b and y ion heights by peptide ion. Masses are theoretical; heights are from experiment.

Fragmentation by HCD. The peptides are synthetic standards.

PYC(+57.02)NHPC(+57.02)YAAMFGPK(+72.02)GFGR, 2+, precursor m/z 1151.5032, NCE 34
175.119 62 y1
261.123 60 b2
436.230 32 y4
790.421 100 y7
937.489 31 y8
1139.567 50 y10

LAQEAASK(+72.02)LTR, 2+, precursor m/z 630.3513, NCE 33
175.119 59 y1
185.128 25 b2
276.167 13 y2
313.187 25 b3
389.251 20 y3
442.230 9 b4
513.267 5 b5
538.291 6 y9++
589.367 21 y4
676.399 54 y5
747.436 92 y6
818.473 100 y7
947.516 97 y8
1075.574 31 y9
1146.611 16 y10

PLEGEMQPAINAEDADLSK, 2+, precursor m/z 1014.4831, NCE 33
147.113 12 y1
211.144 31 b2
234.145 16 y2
340.187 29 b3
347.229 8 y3
397.208 12 b4
462.256 7 y4
526.251 36 b5
533.293 16 y5
648.320 13 y6
657.291 23 b6
777.362 10 y7
785.350 26 b7
848.400 9 y8
962.443 18 y9
1075.527 13 y10
1243.616 100 y12
1371.675 6 y13
1502.716 13 y14

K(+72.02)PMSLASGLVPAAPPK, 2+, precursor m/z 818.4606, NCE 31
147.113 13 y1
244.166 22 y2
298.176 19 b2
341.218 100 y3
412.255 10 y4
429.217 32 b3
479.257 1 b9++
516.249 12 b4
528.792 1 b10++
577.318 1 b11++
580.345 30 y6
629.333 6 b5
679.414 3 y7
700.370 5 b6
718.403 2 y15++
745.408 1 b15++
787.402 2 b7
792.498 1 y8
844.423 1 b8
849.519 5 y9
936.551 10 y10
957.507 12 b9
1007.588 16 y11
1056.576 12 b10
1120.672 6 y12
1153.629 3 b11
1207.704 10 y13
1224.666 1 b12
1295.703 3 b13
1338.745 4 y14
1435.798 1 y15

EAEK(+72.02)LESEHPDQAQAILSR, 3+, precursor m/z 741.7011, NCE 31
175.119 18 y1
201.087 23 b2
262.151 9 y2
344.211 1 y6++
375.235 17 y3
430.206 2 b7++
443.759 1 y8++
488.319 11 y4
501.272 1 y9++
530.246 7 b4
549.799 16 y10++
559.356 15 y5
618.328 27 y11++
643.330 3 b5
682.849 11 y12++
687.415 15 y6
726.365 38 y13++
758.452 11 y7
768.844 1 b13++
772.372 1 b6
790.887 83 y14++
847.429 100 y15++
859.404 3 b7
886.510 11 y8
947.487 30 y16++
1001.537 7 y9
1012.008 21 y17++
1047.527 3 y18++
1098.590 79 y10
1235.649 4 y11
1364.692 1 y12
1451.724 2 y13
1693.850 1 y15

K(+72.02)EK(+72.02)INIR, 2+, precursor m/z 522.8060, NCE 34
175.119 38 y1
288.203 8 y2
322.187 11 b4++
330.166 18 b2
358.227 2 y5++
402.246 34 y3
515.330 45 y4
530.282 26 b3
643.366 2 b4
715.446 100 y5
757.409 1 b5
844.489 76 y6

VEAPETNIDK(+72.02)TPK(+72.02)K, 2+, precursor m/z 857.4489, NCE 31
147.113 19 y1
229.118 100 b2
300.155 22 b3
347.229 6 y2
444.282 80 y3
526.251 2 b5
545.329 33 y4
627.298 6 b6
684.338 1 b12++
707.875 86 y11++
743.393 45 y12++
745.445 7 y5
860.472 54 y6
973.556 15 y7
1087.599 21 y8
1188.647 22 y9
1270.616 2 b11
1317.690 19 y10
1414.742 31 y11
1485.780 19 y12

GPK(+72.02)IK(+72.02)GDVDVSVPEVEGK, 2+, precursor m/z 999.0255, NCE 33
147.113 6 y1
155.081 4 b2
204.134 9 y2
333.177 13 y3
355.198 91 b3
432.245 14 y4
468.282 13 b4
658.341 100 y6
668.398 6 b5
757.409 10 y7
840.446 4 b7
844.441 11 y8
939.515 3 b8
943.509 4 y9
1058.536 8 y10
1329.653 15 y13
1529.769 11 y14
1642.853 6 y15

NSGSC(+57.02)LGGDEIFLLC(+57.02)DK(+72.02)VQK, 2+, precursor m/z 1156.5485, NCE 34
147.113 93 y1
202.082 72 b2
374.240 68 y3
574.356 100 y4

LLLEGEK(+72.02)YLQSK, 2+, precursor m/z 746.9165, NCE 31
147.113 21 y1
227.175 100 b2
234.145 18 y2
340.259 16 b3
362.203 21 y3
419.737 4 y6++
428.245 6 b7++
469.302 1 b4
475.287 18 y4
484.258 8 y7++
512.769 9 y8++
566.318 1 b9++
630.348 2 b10++
638.351 25 y5
838.467 20 y6
967.509 17 y7
1018.546 3 b8
1024.531 56 y8
1153.573 53 y9
1266.658 25 y10
1379.742 4 y11

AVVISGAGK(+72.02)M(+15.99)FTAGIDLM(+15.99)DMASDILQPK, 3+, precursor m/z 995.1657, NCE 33
147.113 28 y1
171.113 42 b2
244.166 100 y2
270.181 41 b3
357.213 11 y6++
372.224 13 y3
383.265 3 b4
428.250 10 b9++
470.297 6 b5
485.308 10 y4
527.319 8 b6
598.392 7 y5
713.419 6 y6
800.451 7 y7
855.493 5 b9
871.488 9 y8
1002.529 6 y9
1117.556 10 y10
1193.571 5 y21++
1264.591 5 y11